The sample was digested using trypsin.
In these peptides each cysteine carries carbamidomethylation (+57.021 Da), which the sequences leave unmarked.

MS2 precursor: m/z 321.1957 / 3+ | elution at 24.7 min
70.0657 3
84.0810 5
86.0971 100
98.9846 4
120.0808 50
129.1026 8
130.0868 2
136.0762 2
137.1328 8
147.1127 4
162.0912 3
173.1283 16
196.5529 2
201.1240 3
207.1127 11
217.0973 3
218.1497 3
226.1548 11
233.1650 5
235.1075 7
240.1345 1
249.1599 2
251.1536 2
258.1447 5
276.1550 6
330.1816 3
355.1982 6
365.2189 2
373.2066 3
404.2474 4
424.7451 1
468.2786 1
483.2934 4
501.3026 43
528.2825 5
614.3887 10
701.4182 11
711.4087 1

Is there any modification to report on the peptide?
No modifications to list.

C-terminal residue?
Residue: lysine (K).

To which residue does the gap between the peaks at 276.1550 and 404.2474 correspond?
They sit 128.0924 apart, and that matches lysine (K) (residue mass 128.0950).

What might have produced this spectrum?
IFSLPKEK
Est. probability: 0.99

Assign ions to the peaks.
147.1127 is y1; 276.1550 is y2; 404.2474 is y3; 501.3026 is y4; 251.1536 is y4^2+; 614.3887 is y5; 701.4182 is y6; 424.7451 is y7^2+; 129.1026 is y1-H2O; 130.0868 is y1-NH3; 258.1447 is y2-H2O; 483.2934 is y4-H2O; 330.1816 is b3-H2O; 233.1650 is a2; 173.1283 is int(SL-CO); 201.1240 is int(SL); 207.1127 is int(FS-CO); 217.0973 is int(FS-H2O); 226.1548 is int(PK); 235.1075 is int(FS); 355.1982 is int(PKE); 468.2786 is int(LPKE); 70.0657 is immonium P; 84.0810 is immonium K-NH3; 86.0971 is immonium L/I; 120.0808 is immonium F

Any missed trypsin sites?
Missed cleavage count: 1; located after K6.